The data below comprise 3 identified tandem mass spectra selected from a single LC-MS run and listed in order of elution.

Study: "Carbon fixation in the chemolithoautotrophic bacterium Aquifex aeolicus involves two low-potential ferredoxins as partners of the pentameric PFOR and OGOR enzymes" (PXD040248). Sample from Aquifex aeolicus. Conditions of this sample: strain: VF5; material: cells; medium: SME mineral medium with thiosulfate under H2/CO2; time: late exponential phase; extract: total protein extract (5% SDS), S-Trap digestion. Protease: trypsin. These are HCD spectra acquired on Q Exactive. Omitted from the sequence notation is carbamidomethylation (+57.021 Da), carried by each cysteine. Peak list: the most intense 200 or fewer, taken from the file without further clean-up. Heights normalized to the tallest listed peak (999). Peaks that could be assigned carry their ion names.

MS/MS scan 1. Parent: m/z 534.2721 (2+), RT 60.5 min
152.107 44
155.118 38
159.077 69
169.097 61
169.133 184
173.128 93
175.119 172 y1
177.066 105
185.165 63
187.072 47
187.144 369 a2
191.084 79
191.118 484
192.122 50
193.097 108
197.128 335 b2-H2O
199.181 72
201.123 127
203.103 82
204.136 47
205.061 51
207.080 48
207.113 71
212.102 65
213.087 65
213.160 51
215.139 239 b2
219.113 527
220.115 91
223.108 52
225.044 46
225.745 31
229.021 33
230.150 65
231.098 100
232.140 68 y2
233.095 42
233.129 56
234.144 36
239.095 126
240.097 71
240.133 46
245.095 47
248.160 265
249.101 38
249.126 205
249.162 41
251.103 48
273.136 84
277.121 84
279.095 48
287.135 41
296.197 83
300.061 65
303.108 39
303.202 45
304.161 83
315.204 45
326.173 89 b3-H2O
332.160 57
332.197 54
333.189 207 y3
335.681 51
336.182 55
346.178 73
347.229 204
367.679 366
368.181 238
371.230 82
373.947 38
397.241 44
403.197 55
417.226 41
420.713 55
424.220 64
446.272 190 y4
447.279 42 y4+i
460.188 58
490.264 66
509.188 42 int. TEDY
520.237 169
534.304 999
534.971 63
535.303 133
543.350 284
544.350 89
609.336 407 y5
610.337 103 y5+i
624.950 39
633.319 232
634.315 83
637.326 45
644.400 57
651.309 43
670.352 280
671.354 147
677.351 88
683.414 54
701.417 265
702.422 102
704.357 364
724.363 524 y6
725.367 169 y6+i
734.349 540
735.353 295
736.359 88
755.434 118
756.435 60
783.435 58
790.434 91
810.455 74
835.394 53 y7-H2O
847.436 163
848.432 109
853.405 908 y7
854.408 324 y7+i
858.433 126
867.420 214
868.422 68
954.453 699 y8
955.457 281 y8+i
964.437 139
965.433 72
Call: LTEDYITGR
Match confidence: 0.99
Modified residues: none | Error: +0.1 ppm | Protein match: Phosphate import ATP-binding protein PstB (pstB, O67154) | Neutral mass: 1066.530 Da | Order not fixed by the main ion series: none
Looks chimeric with: LSYALSEER, 2+, precursor 534.27. Ions: 201.12: b2; 304.16: y2; 520.24: y4; 633.32: y5; 704.36: y6; 867.42: y7

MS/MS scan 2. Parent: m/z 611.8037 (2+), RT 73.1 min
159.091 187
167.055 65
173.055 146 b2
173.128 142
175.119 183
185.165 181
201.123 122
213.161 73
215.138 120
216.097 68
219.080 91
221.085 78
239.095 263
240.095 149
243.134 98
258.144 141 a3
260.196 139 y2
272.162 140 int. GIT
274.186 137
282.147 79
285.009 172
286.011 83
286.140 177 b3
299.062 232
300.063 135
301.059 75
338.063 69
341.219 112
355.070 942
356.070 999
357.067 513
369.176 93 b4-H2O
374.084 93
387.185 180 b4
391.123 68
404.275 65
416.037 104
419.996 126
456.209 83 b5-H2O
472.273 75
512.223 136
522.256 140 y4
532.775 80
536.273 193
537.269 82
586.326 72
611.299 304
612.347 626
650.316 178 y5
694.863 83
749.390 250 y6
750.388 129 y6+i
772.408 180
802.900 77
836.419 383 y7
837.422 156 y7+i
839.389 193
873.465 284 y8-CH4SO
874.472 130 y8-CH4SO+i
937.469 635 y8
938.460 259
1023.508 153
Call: DGITSVQM[Oxidation]DIK
Match confidence: 0.99
Modified residues: oxidation on M8 | Error: +1.4 ppm | Protein match: Polyribonucleotide nucleotidyltransferase (pnp, O66593) | Neutral mass: 1221.593 Da | Order not fixed by the main ion series: D1-G2, M8-D9, I10-K11

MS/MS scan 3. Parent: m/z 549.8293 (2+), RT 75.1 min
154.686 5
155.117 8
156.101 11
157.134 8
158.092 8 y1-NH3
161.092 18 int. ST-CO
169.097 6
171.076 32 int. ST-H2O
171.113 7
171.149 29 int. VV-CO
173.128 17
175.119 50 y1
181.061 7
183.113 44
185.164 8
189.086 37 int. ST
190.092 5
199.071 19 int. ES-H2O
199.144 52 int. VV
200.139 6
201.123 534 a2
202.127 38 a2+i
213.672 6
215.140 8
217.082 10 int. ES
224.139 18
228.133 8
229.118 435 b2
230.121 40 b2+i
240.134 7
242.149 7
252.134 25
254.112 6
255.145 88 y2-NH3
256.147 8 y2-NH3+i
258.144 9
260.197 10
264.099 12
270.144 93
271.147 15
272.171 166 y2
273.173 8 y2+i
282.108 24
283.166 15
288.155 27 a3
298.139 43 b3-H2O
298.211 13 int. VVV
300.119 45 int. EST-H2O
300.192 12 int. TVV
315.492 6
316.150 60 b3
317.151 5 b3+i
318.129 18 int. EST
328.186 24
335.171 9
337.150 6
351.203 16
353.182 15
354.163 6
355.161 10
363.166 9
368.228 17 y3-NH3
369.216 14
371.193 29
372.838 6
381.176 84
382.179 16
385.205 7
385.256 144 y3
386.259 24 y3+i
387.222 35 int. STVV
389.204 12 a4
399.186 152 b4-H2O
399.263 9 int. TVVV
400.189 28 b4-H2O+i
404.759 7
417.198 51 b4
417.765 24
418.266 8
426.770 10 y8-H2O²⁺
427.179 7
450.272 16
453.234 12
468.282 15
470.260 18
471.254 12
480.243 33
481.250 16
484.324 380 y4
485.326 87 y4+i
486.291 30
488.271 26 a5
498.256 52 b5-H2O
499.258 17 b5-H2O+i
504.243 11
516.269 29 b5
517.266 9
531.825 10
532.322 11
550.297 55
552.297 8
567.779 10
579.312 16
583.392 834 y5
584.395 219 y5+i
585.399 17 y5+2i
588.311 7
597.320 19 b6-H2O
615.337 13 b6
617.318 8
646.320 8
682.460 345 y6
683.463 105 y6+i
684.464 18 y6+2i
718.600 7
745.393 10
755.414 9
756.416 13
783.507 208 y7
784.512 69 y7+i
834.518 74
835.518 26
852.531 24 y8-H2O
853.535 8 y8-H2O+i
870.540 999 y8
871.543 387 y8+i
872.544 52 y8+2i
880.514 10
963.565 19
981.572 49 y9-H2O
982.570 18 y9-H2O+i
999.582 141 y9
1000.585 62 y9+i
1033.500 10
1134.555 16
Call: VESTVVVIPR
Match confidence: 0.99
Modified residues: none | Error: -0.4 ppm | Protein match: Probable cytosol aminopeptidase (pepA, O67868) | Neutral mass: 1097.644 Da | Order not fixed by the main ion series: none